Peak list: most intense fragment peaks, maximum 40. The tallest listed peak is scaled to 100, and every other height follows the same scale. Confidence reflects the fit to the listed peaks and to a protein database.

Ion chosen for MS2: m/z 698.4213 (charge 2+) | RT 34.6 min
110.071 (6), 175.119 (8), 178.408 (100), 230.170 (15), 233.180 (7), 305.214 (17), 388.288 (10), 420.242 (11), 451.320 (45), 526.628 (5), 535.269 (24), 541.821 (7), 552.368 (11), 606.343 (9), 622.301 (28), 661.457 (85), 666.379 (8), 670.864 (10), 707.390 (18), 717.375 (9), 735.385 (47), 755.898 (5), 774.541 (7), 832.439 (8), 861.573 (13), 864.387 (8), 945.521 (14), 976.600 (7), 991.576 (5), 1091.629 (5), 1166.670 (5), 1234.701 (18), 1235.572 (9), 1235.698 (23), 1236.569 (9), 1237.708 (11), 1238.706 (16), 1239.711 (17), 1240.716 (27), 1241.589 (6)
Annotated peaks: 451.320: y1; 661.457: y3; 774.541: y4; 861.573: y5; 976.600: y6; 420.242: b1; 535.269: b2; 622.301: b3; 735.385: b4; 832.439: b5; 945.521: b6; 717.375: b4-H2O; 707.390: a4; 305.214: whole tag
Suggested sequence: (+304.21)-DDSLPIK(+304.21) 99%
Modified residues: a TMTpro tag on the N-terminus and a TMTpro tag on K7 | Precursor error: +1.0 ppm | Share of listed intensity explained: 48% | Bonds covered: 6 of 6 | Protein's organism: Homo sapiens | Neutral mass: 1394.828 Da | Order not fixed by the main ion series: none

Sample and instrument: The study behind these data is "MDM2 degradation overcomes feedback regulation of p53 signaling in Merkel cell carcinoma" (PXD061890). Source species: Homo sapiens. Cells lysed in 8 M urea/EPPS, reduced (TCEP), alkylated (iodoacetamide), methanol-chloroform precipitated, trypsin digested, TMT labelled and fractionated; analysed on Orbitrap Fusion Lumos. The sample was digested using trypsin. Recorded with HCD fragmentation (instrument: Orbitrap Fusion Lumos).